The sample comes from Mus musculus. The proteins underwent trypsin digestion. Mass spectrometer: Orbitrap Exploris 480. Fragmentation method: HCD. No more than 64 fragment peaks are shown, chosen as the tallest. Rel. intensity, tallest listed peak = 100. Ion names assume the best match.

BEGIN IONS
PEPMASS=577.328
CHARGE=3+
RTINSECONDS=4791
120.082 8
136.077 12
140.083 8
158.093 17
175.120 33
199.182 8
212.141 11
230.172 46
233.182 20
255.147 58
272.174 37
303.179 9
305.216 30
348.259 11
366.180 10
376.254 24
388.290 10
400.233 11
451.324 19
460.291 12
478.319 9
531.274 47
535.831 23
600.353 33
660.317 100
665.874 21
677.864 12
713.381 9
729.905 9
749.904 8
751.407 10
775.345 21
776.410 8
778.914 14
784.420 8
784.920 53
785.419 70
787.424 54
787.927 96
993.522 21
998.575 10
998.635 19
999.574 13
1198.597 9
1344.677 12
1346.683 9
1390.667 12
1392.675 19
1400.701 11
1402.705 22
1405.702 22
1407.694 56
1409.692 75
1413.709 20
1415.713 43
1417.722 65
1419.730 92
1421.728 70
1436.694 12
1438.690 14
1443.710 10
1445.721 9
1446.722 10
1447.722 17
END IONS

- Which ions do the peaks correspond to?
  y1 +R = 175.12, y2 +P = 272.17, y3 +Q = 400.23, y4 +M = 531.27, y5 +E = 660.32, y6 +D = 775.35, y8++ +FK(tmtpro) = 677.86, b1 +(tmtpro)-A = 376.25, b3++ +FK(tmtpro) = 478.32, b4++ +D = 535.83, b5++ +E = 600.35, b6++ +M = 665.87, b7++ +Q = 729.91, y1-NH3 = 158.09, y2-NH3 = 255.15, a1 = 348.26, immonium F = 120.08, whole tag = 305.22

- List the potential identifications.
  {"(tmtpro)-AFK(tmtpro)DEMQPR": "very high, 99%"}

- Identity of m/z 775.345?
  What appears at m/z 775.345 is y6, namely the last 6 residues (DEMQPR), charge 1+.

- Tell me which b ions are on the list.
  b1, b3, b4, b5, b6 and b7.

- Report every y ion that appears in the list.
  y1, y2, y3, y4, y5, y6 and y8.